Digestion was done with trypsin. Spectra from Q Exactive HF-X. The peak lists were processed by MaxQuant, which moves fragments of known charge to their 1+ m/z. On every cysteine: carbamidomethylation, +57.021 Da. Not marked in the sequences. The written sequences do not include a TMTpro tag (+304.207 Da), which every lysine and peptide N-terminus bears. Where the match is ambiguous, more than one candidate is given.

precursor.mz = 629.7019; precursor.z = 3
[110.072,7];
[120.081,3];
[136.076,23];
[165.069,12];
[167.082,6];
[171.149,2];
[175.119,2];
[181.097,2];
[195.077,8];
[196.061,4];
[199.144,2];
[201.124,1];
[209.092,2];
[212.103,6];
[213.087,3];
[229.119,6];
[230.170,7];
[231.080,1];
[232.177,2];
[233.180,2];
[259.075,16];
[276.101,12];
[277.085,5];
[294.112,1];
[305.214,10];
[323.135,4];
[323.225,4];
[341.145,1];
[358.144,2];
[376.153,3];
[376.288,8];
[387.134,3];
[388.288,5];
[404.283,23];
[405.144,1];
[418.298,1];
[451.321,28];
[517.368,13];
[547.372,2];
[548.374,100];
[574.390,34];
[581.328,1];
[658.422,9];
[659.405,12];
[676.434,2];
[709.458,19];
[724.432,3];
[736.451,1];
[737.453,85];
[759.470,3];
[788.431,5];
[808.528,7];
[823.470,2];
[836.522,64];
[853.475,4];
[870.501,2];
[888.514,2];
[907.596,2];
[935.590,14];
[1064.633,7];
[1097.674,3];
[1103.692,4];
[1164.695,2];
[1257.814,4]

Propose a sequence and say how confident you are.
VLGYVVEM(+15.99)QPK - almost certain

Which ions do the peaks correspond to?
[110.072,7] ?;
[120.081,3] ?;
[136.076,23] imm(Y);
[165.069,12] ?;
[167.082,6] ?;
[171.149,2] internal VV-CO;
[175.119,2] ?;
[181.097,2] ?;
[195.077,8] ?;
[196.061,4] ?;
[199.144,2] internal VV;
[201.124,1] internal VE-CO;
[209.092,2] ?;
[212.103,6] ?;
[213.087,3] ?;
[229.119,6] internal VE;
[230.170,7] ?;
[231.080,1] ?;
[232.177,2] ?;
[233.180,2] ?;
[259.075,16] internal EM(+15.99)-H2O;
[276.101,12] internal M(+15.99)Q;
[277.085,5] internal EM(+15.99);
[294.112,1] ?;
[305.214,10] tag ion;
[323.135,4] ?;
[323.225,4] ?;
[341.145,1] ?;
[358.144,2] internal VEM(+15.99)-H2O;
[376.153,3] internal VEM(+15.99);
[376.288,8] a1;
[387.134,3] internal EM(+15.99)Q-H2O;
[388.288,5] ?;
[404.283,23] b1;
[405.144,1] internal EM(+15.99)Q;
[418.298,1] ?;
[451.321,28] y1;
[517.368,13] b2;
[547.372,2] ?;
[548.374,100] y2;
[574.390,34] b3;
[581.328,1] ?;
[658.422,9] y3-H2O;
[659.405,12] y3-NH3;
[676.434,2] y3;
[709.458,19] a4;
[724.432,3] ?;
[736.451,1] ?;
[737.453,85] b4;
[759.470,3] y4-CH4SO;
[788.431,5] ?;
[808.528,7] a5;
[823.470,2] y4;
[836.522,64] b5;
[853.475,4] ?;
[870.501,2] ?;
[888.514,2] y5-CH4SO;
[907.596,2] a6;
[935.590,14] b6;
[1064.633,7] b7;
[1097.674,3] ?;
[1103.692,4] ?;
[1164.695,2] ?;
[1257.814,4] ?

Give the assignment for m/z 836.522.
What appears at m/z 836.522 is b5, namely the first 5 residues (VLGYV), charge 1+.